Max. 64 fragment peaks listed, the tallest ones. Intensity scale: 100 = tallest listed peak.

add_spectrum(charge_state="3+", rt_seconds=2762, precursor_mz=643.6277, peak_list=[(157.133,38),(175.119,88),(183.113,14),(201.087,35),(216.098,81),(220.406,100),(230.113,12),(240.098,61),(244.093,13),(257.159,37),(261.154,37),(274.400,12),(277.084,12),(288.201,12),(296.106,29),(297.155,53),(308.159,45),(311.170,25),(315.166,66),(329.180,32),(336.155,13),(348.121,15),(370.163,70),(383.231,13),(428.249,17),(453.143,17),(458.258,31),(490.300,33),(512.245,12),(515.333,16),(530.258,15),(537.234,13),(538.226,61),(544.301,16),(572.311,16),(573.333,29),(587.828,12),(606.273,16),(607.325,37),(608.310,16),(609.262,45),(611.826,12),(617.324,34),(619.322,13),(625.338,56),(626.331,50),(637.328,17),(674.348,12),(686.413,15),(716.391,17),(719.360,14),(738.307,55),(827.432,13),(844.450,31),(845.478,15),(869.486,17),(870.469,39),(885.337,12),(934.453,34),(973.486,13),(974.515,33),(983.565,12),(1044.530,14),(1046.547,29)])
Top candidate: HN[Deamidated]DAVAEM[Oxidation]AEQVDQLNK (95%)
Chemical formula: C78H125N23O32S
Intensity explained: 18%
Cleavages seen: 9 of 16
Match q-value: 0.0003
Order taken from the database: H1-V5, D13-L15, N16-K17
Peaks accounted for: 261.154 -> y2+; 538.226 -> b5+; 609.262 -> b6+; 617.324 -> y5+; 716.391 -> y6+; 738.307 -> b7+; 827.432 -> y7-NH3+; 844.450 -> y7+; 885.337 -> b8+; 973.486 -> y8+; 1044.530 -> y9+

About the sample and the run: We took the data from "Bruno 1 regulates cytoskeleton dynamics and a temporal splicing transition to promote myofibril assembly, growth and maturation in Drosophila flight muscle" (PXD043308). Sample origin: Drosophila melanogaster. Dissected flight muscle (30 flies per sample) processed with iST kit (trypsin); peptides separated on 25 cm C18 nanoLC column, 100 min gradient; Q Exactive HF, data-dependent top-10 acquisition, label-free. Sample conditions: material: flight muscle. Cleaved with trypsin. Instrument: Q Exactive HF (fragmentation by HCD).